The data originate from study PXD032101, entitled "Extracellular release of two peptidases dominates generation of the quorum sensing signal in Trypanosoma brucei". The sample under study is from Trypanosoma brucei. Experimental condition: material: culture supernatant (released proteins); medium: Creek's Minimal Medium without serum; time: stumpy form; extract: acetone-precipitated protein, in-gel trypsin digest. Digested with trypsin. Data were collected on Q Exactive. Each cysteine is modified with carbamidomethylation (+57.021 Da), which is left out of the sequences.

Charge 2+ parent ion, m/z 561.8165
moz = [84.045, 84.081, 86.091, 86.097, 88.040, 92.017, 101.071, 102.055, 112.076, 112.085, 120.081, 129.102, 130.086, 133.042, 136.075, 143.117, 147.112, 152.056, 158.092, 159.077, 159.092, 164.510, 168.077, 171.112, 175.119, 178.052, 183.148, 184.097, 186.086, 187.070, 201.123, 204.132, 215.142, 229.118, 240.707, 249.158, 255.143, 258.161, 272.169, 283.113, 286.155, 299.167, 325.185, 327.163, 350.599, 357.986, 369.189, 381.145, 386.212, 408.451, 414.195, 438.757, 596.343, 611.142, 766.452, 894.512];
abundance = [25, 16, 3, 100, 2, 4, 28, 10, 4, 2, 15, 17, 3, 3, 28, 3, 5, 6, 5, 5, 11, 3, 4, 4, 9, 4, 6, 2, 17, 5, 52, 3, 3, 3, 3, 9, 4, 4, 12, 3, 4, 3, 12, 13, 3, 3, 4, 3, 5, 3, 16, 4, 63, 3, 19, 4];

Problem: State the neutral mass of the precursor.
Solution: The neutral mass is 1121.618 Da, from (m/z − 1.00728) × 2.

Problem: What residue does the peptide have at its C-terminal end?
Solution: It is arginine (R).

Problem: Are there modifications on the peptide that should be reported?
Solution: Negative.

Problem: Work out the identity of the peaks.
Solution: {"175.12": "y1 +R", "272.17": "y2 +P", "386.21": "y3 +N", "596.34": "y5 +PI", "766.45": "y7 +GI", "894.51": "y8 +Q", "229.12": "b2 +DI", "414.20": "b4 +QG", "158.09": "y1-NH3", "255.14": "y2-NH3", "369.19": "y3-NH3", "88.04": "a1", "201.12": "a2", "143.12": "int(GI-CO)", "171.11": "int(GI)", "186.09": "int(QG)", "299.17": "int(IQG)", "325.19": "int(PIN)", "84.05": "Q-NH3 immonium", "86.10": "L/I immonium", "101.07": "Q immonium", "112.09": "R-NH3 immonium"}

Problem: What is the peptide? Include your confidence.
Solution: DIQGIPINPR
Posterior probability: 99%
Other contenders: none

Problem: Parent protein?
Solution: Vacuolar proton pump subunit B (Tb11.01.3560, Q383B1), residues 141 to 150.

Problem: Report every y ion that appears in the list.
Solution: y1, y2, y3, y5, y7 and y8.

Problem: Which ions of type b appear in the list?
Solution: b2 and b4.

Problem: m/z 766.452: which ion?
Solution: The peak at m/z 766.452 belongs to y7, i.e. the last 7 residues (GIPINPR), charge 1+.